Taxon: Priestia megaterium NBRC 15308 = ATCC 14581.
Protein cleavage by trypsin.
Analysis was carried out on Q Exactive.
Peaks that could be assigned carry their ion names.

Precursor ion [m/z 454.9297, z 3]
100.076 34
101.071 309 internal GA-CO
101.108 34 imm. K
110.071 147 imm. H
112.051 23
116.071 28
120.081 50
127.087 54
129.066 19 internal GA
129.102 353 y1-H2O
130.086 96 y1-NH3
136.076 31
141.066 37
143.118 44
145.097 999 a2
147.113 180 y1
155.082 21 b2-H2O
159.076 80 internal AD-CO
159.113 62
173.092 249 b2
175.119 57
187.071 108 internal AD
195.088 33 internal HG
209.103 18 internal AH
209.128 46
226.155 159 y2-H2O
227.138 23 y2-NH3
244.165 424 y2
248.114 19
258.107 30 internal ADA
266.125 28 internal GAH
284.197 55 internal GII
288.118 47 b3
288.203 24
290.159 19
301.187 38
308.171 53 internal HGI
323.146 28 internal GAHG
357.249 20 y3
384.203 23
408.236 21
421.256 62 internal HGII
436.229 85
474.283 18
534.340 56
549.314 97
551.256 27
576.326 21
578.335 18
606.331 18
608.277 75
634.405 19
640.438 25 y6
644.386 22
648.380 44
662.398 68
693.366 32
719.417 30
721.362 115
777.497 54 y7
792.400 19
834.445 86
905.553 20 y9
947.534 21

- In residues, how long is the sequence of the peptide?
  14 residues.

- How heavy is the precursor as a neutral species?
  1361.767 Da = 3 × (m/z − 1.00728).

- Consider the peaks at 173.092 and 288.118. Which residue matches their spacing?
  Peak-to-peak difference 115.026; matches aspartate (D), residue mass 115.027.

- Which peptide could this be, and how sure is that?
  1) TADAVGAHGIIIPK, 0.99

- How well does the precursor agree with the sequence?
  Referenced to the computed m/z of 454.9295, the error is +0.4 ppm.

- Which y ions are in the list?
  y1, y2, y3, y6, y7 and y9.

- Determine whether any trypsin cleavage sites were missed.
  None.

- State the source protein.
  RNA 2'-O ribose methyltransferase substrate binding family protein (BG04_2391, A0A0B6AQK6), residues 115 to 128.